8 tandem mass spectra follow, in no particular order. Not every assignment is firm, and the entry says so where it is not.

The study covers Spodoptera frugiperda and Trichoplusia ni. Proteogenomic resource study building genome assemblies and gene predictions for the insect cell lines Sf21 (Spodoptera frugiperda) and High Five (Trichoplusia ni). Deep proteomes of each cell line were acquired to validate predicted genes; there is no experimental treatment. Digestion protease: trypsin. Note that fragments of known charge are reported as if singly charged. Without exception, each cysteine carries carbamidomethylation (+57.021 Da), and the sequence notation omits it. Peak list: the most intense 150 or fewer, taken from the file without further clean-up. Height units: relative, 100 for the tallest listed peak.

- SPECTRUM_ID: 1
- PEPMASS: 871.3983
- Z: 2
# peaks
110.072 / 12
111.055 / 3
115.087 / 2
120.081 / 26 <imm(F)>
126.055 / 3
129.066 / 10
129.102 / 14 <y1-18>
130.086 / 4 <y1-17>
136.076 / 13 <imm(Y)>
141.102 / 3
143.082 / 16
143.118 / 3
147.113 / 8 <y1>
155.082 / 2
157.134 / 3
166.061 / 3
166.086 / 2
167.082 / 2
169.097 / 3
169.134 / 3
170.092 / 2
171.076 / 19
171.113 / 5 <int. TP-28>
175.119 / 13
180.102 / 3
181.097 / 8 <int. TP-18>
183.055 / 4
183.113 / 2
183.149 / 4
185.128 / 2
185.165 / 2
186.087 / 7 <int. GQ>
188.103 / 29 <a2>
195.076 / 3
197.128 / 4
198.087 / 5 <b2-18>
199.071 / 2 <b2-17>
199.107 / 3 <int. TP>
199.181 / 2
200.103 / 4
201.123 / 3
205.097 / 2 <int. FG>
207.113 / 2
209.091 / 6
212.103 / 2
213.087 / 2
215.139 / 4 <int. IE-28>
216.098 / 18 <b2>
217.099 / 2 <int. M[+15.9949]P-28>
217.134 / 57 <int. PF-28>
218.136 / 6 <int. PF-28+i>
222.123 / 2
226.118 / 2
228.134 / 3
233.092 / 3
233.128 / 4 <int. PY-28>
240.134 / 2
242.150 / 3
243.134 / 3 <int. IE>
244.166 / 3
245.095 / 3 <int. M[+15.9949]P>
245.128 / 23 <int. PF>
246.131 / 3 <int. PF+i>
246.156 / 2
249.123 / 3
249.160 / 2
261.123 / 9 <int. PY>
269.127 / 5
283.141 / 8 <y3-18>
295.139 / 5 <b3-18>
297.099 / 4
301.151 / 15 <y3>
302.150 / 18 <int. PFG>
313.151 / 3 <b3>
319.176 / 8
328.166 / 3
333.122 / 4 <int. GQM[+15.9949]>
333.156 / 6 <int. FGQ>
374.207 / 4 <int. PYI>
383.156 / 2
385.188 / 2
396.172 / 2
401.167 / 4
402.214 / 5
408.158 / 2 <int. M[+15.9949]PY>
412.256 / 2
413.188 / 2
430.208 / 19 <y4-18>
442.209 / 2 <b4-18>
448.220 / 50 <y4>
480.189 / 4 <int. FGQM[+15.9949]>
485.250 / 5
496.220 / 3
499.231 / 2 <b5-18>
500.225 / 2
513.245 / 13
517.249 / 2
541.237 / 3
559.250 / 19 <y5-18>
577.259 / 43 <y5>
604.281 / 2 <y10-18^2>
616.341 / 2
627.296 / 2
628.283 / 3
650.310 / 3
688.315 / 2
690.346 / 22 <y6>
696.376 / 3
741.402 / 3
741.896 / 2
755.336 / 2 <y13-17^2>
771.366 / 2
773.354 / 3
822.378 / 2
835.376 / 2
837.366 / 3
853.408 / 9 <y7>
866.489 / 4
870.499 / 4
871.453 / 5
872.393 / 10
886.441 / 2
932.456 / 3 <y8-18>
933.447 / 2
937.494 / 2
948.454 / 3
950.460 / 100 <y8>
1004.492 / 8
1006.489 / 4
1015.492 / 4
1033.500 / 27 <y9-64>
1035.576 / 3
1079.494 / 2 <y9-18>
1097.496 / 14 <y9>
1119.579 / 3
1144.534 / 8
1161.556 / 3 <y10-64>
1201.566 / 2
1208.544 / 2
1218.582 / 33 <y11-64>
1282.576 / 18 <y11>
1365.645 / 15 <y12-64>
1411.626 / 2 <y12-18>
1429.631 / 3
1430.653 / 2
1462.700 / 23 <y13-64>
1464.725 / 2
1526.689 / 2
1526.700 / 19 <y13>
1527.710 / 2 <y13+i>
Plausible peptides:
1) NTPFGQM[+15.9949]PYIEFD[-18.0106]GK (0.85)
2) something unlisted (0.15)
Molecular formula: C80H112N18O24S | Theoretical neutral mass: 1740.7818 Da | Bonds covered: 11 of 14 | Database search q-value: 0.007 | Measured neutral mass: 1740.782 Da | Stretches of unproven order: N1-T2, G5-Q6, D13-G14

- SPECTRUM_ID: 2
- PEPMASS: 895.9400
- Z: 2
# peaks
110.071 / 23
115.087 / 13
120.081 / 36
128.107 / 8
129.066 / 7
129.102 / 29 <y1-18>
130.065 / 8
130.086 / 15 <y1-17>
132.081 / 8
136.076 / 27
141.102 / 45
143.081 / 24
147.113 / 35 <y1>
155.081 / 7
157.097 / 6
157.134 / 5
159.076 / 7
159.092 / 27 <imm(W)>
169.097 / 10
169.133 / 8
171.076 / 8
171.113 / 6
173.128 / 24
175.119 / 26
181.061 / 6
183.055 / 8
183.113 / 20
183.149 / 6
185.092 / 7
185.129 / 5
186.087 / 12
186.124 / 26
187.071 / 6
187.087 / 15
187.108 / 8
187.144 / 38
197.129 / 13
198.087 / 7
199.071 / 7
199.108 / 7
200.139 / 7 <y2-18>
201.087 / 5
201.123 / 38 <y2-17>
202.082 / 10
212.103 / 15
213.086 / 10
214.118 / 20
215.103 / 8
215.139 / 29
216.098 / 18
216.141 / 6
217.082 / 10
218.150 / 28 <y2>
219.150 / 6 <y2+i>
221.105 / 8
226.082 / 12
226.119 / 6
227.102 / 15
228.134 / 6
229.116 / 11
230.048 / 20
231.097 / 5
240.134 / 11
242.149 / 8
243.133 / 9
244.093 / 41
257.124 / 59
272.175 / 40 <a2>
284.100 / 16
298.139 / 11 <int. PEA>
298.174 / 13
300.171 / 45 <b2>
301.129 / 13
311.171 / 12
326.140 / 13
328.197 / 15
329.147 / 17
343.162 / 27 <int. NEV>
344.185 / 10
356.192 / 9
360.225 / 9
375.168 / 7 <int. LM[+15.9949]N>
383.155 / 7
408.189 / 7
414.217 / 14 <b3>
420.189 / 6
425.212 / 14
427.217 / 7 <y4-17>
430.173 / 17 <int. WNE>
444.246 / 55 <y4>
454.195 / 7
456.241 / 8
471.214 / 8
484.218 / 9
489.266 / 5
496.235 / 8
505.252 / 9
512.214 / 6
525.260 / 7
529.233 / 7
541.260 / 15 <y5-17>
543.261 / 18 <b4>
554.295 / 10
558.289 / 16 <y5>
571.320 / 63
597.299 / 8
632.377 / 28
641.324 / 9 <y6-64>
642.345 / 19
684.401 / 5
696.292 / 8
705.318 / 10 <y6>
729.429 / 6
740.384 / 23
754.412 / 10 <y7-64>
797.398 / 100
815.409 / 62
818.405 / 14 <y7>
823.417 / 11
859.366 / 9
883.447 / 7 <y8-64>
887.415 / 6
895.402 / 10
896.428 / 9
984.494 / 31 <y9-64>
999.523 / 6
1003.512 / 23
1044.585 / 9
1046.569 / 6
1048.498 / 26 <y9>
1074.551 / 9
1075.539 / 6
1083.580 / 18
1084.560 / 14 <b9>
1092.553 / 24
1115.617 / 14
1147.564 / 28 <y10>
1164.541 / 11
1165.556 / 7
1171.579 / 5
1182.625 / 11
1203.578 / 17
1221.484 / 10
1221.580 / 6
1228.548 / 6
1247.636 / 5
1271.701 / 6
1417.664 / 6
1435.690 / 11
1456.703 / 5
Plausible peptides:
1) LWNEVVTELM[+15.9949]NPEAK isolated at M+2 (0.50)
2) LWN[+0.9840]EVVTELM[+15.9949]NPEAK isolated at M+1 (0.40)
Measured neutral mass: 1789.865 Da (M+2 peak)

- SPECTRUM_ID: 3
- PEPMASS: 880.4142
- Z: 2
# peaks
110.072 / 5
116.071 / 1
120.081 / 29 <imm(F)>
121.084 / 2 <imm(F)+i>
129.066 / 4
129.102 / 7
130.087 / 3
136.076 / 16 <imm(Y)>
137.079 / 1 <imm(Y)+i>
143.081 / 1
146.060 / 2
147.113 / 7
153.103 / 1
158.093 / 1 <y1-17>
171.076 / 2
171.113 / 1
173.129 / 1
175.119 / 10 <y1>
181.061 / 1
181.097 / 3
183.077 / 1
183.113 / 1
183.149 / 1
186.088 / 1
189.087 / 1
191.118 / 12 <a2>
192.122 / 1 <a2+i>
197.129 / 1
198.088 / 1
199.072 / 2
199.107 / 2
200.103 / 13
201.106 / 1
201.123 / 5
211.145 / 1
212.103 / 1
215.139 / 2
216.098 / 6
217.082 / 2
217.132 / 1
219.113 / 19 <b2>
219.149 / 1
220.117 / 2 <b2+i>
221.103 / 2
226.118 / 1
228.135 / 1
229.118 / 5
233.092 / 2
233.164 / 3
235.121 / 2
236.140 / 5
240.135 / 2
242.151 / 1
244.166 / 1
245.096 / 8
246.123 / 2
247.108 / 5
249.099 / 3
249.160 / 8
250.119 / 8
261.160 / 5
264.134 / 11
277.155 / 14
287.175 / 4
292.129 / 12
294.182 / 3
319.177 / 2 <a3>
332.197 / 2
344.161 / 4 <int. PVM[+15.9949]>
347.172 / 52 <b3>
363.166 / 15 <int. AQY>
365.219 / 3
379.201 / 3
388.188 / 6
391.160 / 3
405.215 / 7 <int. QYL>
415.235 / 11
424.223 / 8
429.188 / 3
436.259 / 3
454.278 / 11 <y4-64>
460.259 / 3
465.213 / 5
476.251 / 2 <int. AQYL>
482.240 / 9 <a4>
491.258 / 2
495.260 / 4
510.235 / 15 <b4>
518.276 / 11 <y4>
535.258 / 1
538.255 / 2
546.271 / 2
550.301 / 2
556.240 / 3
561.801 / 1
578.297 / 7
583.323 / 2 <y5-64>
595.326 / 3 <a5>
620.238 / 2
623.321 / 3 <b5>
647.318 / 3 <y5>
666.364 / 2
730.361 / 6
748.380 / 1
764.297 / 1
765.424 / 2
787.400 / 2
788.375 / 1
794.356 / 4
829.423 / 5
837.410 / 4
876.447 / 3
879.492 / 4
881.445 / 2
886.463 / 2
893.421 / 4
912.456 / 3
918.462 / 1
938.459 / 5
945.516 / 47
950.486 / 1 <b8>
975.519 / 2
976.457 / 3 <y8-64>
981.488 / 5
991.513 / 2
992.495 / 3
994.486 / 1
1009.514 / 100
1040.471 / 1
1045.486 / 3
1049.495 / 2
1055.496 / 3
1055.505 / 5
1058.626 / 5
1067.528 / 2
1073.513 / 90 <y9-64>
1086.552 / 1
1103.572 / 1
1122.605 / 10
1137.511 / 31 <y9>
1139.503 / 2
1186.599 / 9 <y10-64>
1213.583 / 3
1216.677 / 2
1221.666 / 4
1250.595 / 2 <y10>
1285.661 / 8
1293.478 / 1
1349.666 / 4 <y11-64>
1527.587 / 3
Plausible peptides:
1) FAQYLPMVM[+31.9898]EPVM[+15.9949]R (0.40)
2) FAQYLPM[+15.9949]VM[+31.9898]EPVMR (0.30)
3) FAQYLPM[+31.9898]VMEPVM[+15.9949]R (0.15)
Measured neutral mass: 1758.814 Da

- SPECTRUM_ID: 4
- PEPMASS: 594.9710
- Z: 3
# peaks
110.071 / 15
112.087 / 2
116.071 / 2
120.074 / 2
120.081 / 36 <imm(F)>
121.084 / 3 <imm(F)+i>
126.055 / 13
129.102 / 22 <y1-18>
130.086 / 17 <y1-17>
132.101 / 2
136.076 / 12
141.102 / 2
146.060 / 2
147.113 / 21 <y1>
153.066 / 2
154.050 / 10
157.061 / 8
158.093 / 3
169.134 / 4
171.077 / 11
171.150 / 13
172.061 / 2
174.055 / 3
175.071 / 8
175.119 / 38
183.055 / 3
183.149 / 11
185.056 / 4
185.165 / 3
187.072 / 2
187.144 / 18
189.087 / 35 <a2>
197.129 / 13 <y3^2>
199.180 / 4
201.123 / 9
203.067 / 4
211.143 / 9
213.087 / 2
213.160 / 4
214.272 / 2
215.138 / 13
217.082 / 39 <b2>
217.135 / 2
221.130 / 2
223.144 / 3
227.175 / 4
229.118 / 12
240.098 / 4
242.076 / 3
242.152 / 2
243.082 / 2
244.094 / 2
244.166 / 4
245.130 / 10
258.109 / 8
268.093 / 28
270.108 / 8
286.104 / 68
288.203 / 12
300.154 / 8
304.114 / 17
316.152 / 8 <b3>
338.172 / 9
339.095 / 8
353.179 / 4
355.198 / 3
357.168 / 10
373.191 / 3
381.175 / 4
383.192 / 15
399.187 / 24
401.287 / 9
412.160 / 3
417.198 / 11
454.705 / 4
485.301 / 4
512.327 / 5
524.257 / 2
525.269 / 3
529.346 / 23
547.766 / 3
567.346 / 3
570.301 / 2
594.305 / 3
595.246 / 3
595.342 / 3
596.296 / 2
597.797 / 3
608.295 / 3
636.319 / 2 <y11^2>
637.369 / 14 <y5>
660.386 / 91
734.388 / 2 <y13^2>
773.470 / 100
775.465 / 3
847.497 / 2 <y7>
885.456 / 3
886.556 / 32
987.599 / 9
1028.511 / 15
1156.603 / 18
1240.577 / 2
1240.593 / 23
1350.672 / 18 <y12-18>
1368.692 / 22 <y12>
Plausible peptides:
1) SEVVPDASLPLPFVFK + a calcium ion in place of two protons (+37.947 Da) (site open) (0.90)
Measured neutral mass: 1781.891 Da

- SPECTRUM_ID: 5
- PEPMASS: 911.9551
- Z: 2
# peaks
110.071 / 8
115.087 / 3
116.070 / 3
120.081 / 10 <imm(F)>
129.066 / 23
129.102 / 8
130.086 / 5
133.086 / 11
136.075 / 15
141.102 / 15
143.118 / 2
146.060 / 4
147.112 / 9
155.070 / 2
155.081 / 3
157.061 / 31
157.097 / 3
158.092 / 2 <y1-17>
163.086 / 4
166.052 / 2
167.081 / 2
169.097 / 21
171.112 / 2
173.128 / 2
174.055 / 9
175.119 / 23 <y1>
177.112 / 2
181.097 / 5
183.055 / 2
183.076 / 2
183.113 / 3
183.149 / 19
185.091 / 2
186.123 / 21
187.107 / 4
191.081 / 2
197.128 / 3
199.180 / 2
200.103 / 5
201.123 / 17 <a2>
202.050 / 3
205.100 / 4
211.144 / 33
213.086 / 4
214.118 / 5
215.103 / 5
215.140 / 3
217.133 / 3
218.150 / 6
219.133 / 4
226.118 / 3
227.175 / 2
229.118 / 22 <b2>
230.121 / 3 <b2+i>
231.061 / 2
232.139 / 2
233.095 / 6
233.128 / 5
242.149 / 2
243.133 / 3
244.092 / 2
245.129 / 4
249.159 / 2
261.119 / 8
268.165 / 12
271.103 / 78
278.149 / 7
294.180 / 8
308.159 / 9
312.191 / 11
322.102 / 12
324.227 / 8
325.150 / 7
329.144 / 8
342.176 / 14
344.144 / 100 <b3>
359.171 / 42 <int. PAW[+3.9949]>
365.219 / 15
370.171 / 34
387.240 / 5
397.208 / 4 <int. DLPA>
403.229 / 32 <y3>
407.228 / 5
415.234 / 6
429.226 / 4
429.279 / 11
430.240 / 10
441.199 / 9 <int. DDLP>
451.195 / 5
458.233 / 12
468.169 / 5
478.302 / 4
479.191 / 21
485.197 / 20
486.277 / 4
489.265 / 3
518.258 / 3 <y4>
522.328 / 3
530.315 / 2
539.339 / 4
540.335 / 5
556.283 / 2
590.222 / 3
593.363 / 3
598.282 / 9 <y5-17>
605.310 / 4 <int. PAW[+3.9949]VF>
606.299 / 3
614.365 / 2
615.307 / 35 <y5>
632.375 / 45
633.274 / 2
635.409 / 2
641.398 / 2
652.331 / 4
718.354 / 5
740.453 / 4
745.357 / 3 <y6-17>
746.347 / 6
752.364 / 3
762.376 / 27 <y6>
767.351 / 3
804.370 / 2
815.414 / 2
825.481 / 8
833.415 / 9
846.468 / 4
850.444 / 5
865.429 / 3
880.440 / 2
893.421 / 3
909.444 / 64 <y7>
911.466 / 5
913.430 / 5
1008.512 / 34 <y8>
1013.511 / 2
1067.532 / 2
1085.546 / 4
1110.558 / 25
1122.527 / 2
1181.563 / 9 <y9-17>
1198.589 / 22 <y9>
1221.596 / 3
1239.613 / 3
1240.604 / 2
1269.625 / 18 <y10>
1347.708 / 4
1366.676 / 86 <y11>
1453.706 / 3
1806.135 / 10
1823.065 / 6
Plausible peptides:
1) LDDLPAW[+3.9949]VFFPDVER (0.90)
Molecular formula: C86H123N19O25 | Theoretical neutral mass: 1821.8938 Da | Bonds covered: 12 of 14 | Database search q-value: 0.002 | Measured neutral mass: 1821.896 Da | Stretches of unproven order: L1-D2, V13-E14

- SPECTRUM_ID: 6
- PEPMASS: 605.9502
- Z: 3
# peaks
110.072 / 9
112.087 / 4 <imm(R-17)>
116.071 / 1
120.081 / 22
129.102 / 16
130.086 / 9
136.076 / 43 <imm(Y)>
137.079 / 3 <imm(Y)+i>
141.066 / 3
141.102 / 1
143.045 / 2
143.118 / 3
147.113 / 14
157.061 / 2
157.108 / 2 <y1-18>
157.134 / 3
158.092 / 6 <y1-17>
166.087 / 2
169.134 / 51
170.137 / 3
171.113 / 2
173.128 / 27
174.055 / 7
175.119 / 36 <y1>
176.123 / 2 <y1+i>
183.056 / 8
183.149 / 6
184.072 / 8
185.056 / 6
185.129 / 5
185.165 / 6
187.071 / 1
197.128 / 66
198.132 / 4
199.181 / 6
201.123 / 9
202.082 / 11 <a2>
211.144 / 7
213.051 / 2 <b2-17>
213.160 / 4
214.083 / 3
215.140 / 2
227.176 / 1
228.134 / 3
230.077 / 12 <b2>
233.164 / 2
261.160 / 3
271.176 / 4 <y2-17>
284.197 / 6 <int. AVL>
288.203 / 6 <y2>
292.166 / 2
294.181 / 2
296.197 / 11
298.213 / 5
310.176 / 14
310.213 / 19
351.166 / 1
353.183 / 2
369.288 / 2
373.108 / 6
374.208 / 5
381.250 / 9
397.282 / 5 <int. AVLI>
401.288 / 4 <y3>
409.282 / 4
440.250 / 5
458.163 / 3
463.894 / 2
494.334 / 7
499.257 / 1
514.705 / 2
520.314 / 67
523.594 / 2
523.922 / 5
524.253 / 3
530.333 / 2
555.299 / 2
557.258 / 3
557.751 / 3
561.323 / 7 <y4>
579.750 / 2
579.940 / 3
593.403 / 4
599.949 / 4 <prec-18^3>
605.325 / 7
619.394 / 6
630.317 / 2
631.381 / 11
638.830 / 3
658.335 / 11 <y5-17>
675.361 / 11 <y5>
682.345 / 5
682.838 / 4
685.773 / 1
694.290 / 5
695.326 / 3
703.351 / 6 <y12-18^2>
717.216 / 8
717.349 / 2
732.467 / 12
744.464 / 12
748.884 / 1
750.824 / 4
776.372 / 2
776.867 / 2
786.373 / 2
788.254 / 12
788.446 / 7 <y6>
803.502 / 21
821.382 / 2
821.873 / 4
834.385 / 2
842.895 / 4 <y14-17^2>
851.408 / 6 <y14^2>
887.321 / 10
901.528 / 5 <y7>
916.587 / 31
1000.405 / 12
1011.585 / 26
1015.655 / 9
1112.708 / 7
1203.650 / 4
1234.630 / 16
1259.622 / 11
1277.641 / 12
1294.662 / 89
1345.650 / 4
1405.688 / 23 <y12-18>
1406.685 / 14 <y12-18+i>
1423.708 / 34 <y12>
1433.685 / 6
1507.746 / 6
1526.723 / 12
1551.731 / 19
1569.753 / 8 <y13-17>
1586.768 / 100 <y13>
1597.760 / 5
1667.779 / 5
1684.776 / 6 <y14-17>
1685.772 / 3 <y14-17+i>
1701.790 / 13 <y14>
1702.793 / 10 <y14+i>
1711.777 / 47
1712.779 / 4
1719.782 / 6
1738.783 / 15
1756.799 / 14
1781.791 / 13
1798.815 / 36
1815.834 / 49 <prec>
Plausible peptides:
1) NDYEGQAVLINCLLR, carrying a calcium ion in place of two protons (+37.947 Da) at an undetermined site (0.90)
Measured neutral mass: 1814.829 Da

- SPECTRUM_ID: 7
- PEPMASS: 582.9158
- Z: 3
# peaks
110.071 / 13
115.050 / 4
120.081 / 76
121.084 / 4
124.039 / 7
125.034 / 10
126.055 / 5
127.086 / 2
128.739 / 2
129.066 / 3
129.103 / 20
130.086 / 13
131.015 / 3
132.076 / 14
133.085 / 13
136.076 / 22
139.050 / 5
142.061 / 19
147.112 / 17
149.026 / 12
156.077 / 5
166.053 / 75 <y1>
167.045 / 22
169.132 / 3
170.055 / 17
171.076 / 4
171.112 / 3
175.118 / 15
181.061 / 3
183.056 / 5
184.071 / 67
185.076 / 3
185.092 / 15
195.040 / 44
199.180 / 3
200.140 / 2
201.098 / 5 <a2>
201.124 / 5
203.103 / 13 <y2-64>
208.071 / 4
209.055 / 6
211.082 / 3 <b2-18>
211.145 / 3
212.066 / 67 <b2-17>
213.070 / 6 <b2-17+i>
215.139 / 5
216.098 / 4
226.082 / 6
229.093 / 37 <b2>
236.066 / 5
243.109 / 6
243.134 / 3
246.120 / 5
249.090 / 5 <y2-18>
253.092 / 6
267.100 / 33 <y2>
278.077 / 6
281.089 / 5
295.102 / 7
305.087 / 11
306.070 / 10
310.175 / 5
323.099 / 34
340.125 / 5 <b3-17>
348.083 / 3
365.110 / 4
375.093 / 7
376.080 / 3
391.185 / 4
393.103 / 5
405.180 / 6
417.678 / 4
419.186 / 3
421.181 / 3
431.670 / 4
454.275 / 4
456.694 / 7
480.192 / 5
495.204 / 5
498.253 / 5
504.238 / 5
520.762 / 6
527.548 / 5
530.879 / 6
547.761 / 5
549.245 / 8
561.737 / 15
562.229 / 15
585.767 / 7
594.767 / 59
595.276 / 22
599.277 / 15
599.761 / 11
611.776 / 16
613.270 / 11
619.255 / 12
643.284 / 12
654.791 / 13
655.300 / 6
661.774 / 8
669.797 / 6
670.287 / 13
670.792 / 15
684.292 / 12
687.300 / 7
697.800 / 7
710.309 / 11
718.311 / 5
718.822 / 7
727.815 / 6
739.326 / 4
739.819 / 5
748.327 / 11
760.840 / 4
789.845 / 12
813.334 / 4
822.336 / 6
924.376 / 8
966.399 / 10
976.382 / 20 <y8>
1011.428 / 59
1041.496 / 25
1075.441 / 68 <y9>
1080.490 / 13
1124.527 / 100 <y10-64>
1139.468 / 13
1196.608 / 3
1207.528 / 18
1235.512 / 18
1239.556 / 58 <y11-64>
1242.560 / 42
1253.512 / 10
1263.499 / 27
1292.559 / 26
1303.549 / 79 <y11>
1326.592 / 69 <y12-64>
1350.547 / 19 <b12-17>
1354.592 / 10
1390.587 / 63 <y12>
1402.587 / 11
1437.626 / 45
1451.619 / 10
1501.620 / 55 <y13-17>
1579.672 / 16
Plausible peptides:
1) NNQSDIVNAIMELTM[+15.9949] and a calcium ion in place of two protons (+37.947 Da), position not fixed by the fragments (0.90)
Measured neutral mass: 1745.726 Da

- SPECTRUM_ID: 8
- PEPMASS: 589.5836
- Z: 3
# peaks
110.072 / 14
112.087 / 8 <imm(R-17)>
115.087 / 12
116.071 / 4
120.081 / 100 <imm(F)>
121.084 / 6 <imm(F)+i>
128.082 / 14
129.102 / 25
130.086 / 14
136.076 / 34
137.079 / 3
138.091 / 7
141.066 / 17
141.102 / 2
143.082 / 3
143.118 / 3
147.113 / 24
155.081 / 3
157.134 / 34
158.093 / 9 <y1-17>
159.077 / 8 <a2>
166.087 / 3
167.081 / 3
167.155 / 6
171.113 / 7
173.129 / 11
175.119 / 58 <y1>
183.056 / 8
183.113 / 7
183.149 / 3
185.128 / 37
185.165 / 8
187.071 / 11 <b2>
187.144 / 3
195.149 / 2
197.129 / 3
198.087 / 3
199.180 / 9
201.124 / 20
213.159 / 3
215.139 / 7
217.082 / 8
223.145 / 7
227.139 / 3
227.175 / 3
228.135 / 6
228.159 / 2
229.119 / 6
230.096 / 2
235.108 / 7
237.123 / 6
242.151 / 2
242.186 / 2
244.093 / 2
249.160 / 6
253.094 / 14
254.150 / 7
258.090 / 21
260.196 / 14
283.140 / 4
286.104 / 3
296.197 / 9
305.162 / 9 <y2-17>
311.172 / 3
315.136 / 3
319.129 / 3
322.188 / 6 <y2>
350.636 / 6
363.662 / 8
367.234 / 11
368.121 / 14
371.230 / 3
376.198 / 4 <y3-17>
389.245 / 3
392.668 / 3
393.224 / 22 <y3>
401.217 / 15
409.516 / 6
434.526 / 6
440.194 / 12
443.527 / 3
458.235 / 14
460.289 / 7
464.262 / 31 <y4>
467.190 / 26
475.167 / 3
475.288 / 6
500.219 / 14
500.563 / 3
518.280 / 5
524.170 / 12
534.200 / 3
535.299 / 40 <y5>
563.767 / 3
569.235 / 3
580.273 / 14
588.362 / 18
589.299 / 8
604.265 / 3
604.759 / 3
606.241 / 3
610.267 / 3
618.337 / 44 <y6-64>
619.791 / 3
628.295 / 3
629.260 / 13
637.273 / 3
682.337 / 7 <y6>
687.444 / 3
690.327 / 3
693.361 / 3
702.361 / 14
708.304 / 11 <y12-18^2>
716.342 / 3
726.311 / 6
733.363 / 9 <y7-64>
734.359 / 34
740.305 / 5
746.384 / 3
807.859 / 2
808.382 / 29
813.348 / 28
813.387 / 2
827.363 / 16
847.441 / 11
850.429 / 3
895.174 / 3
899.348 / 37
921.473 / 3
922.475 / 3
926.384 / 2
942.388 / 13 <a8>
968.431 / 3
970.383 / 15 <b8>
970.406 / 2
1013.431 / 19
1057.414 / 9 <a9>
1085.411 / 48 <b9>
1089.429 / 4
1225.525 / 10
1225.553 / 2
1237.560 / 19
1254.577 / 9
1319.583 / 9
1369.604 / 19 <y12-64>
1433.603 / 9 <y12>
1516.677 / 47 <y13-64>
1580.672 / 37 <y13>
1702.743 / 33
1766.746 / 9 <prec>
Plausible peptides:
1) ADFDQLLEDM[+15.9949]AAAFR with a calcium ion in place of two protons (+37.947 Da) (unlocalised) (0.90)
Measured neutral mass: 1765.729 Da